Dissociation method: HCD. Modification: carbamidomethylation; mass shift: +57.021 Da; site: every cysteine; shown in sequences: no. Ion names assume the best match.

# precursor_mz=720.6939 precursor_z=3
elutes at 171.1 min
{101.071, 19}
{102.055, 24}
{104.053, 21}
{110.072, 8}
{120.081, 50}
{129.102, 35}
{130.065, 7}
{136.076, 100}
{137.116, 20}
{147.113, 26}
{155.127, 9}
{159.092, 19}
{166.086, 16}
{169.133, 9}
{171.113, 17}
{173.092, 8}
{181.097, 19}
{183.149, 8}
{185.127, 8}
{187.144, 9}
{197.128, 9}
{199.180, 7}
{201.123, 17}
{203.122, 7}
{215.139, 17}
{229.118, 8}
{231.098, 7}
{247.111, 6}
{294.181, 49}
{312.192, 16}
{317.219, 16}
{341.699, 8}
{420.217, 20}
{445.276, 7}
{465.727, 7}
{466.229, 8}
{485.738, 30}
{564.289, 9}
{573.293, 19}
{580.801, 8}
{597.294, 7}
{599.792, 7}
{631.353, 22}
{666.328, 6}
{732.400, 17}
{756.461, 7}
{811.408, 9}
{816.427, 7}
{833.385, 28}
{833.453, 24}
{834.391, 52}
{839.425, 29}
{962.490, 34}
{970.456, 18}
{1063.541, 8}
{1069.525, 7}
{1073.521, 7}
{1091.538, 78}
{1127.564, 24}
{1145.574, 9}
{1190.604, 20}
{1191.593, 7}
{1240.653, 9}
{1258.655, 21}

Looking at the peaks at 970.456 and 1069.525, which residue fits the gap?
Between the peaks lies a gap of 99.069, matching valine (V), for which the residue mass is 99.068.

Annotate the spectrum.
{"147.113": "y1 +K", "317.219": "y3 +GL", "445.276": "y4 +Q", "631.353": "y5 +W", "732.400": "y6 +T", "833.453": "y7 +T", "962.490": "y8 +E", "1091.538": "y9 +E", "1190.604": "y10 +V", "597.294": "b6", "839.425": "b8 +LE", "420.217": "b8++", "970.456": "b9 +M", "485.738": "b9++", "1069.525": "b10 +V", "599.792": "b11++ +E", "129.102": "y1-H2O", "816.427": "y7-NH3", "1073.521": "y9-H2O", "101.071": "imm(Q)", "102.055": "imm(E)", "104.053": "imm(M)", "159.092": "imm(W)"}

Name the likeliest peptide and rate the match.
PAKNDALEMVEETTWQGLK
ID confidence: 99%